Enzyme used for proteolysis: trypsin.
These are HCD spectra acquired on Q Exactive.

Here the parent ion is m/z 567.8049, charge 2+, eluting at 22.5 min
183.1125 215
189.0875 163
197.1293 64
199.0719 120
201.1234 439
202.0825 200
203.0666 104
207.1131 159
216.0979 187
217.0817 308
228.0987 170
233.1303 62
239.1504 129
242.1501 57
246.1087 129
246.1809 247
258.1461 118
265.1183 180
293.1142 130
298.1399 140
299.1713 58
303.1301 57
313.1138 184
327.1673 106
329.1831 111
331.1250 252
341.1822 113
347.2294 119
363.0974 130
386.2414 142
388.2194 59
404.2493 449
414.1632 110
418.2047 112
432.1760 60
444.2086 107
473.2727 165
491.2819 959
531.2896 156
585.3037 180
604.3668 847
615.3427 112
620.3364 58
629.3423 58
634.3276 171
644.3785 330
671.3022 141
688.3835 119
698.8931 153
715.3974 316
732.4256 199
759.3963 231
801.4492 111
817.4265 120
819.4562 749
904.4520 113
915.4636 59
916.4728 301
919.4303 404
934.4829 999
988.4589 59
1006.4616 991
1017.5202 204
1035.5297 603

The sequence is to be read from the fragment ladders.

Given a precursor m/z of 567.8049 and a charge of 2+, the neutral mass equals 1133.595 Da.

y series (read from the C-terminus; start 19.018, water plus a proton):
y2 246.1809: +227.1631 = a gap (could be K + V, in either order)
y3 347.2294: +101.0485 = T
y4 404.2493: +57.0199 = G
y5 491.2819: +87.0326 = S
y6 604.3668: +113.0849 = L/I
y7 732.4256: +128.0588 = Q
y8 819.4562: +87.0306 = S
y9 934.4829: +115.0267 = D
y10 1035.5297: +101.0468 = T
Between the last y ion and the whole peptide (MH+): 99.07 = V

Sequence with mass gaps: VTDSQLSGT{227.1631}. L = Leu or Ile.

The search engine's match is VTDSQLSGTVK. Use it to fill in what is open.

227.1631: VK, 227.163 by calculation
Calculated mass 1133.593 Da; observed 1133.595 Da.

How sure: high, 99%
Assignments: 246.1809 y2 | 347.2294 y3 | 404.2493 y4 | 491.2819 y5 | 604.3668 y6 | 732.4256 y7 | 819.4562 y8 | 934.4829 y9 | 1035.5297 y10 | 201.1234 b2 | 386.2414 y4-H2O | 473.2727 y5-H2O | 715.3974 y7-NH3 | 801.4492 y8-H2O | 916.4728 y9-H2O | 1017.5202 y10-H2O | 183.1125 b2-H2O | 298.1399 b3-H2O | 189.0875 TD-CO internal | 199.0719 TD-H2O internal | 203.0666 DS internal | 216.0979 SQ internal | 217.0817 TD internal | 228.0987 SGT-H2O internal | 242.1501 QL internal | 246.1087 SGT internal | 258.1461 LSG internal | 313.1138 DSQ-H2O internal | 329.1831 SQL internal | 331.1250 DSQ internal | 444.2086 DSQL internal